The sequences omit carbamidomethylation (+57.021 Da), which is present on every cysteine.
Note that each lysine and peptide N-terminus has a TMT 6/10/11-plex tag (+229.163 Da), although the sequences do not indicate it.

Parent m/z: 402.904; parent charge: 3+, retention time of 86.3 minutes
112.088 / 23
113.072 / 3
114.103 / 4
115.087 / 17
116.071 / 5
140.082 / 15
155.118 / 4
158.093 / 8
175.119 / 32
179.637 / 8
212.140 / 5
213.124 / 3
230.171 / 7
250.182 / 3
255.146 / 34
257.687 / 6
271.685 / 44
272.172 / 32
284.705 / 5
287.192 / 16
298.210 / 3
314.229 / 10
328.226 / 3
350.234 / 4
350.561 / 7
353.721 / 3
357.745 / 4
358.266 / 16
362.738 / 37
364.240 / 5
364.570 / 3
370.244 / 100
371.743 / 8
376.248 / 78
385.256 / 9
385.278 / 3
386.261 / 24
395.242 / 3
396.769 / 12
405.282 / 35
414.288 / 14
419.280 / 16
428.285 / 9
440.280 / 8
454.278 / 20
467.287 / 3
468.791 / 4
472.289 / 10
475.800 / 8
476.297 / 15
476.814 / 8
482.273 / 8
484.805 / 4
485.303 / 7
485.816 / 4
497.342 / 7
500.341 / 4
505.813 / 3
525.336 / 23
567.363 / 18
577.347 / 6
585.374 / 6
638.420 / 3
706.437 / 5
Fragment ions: 175.119 -> y1 +R; 272.172 -> y2 +P; 385.256 -> y3 +L; 287.192 -> b1 +G; 386.261 -> b2 +V; 271.685 -> b3^2+ +R; 328.226 -> b4^2+ +L; 158.093 -> y1-NH3; 255.146 -> y2-NH3; 454.278 -> y4-H3PO4; 567.363 -> y5-H3PO4; 525.336 -> b3-NH3; 638.420 -> b4-NH3; 362.738 -> b5-H3PO4^2+; 419.280 -> b6-H3PO4^2+; 358.266 -> a2; 370.244 -> parent-H3PO4^3+; 112.088 -> imm. R-NH3; 230.171 -> cleaved tag
Call: GVRLS[Phospho]LPR (99%)
Share of listed intensity explained: 54%
Bond coverage: 7 of 7
Source protein: Neurabin-2 (Ppp1r9b, Q6R891)
Protein's organism: Mus musculus
Stretches of unproven order: none

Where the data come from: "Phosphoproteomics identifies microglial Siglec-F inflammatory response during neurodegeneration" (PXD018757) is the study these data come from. Origin (species): Mus musculus. Recorded for this sample: method: TMT labelled, phosphopeptide enrichment, LC-MS/MS. Peptides were generated by digestion with trypsin. Fragmentation was done with HCD.